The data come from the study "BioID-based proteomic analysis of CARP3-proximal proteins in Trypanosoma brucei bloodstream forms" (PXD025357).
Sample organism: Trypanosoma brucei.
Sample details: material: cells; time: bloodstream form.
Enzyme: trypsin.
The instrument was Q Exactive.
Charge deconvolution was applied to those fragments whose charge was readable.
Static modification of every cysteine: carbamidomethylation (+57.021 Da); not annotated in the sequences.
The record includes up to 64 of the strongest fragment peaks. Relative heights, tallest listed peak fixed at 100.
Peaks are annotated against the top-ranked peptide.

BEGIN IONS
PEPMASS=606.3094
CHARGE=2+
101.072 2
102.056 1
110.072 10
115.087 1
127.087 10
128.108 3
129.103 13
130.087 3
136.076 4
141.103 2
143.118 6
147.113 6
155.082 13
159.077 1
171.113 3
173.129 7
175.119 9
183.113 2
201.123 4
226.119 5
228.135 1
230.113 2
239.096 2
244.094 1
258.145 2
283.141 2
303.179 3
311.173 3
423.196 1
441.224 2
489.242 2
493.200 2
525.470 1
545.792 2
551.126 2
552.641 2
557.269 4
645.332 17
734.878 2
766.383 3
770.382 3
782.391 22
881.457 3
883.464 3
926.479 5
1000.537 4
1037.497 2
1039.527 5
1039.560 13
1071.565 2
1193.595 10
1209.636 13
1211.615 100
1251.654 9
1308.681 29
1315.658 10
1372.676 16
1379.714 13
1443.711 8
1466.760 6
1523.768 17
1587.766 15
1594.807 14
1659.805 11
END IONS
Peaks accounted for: 175.119 -> y1+, 441.224 -> y3+, 770.382 -> y6+, 883.464 -> y7+, 1039.560 -> y8+, 557.269 -> b5+, 1037.497 -> b9+, 1211.615 -> precursor+, 102.056 -> immonium E, 110.072 -> immonium H
Matches:
* GDRIDTLHER - 90%
Formula: C49H82N18O18; Matched intensity: 30%; Backbone bonds with an ion: 6 of 9; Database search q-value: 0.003; Protein's organism: Trypanosoma brucei; Observed mass: 1210.604 Da